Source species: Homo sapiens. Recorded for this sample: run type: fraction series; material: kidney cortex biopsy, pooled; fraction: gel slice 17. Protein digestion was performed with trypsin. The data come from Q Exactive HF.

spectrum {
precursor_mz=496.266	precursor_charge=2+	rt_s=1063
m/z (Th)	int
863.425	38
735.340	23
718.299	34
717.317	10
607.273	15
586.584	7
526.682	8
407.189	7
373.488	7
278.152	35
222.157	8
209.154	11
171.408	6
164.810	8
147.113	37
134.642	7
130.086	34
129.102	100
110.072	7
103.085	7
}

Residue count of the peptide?
8 residues.

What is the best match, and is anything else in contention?
KKQAEEMK 99%

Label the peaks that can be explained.
147.11 is y1 | 278.15 is y2 | 407.19 is y3 | 607.27 is y5 | 735.34 is y6 | 863.43 is y7 | 129.10 is y1-H2O | 130.09 is y1-NH3 | 717.32 is y6-H2O | 718.30 is y6-NH3

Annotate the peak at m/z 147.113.
That peak, m/z 147.113, is y1: the last residue (K), charge 1+.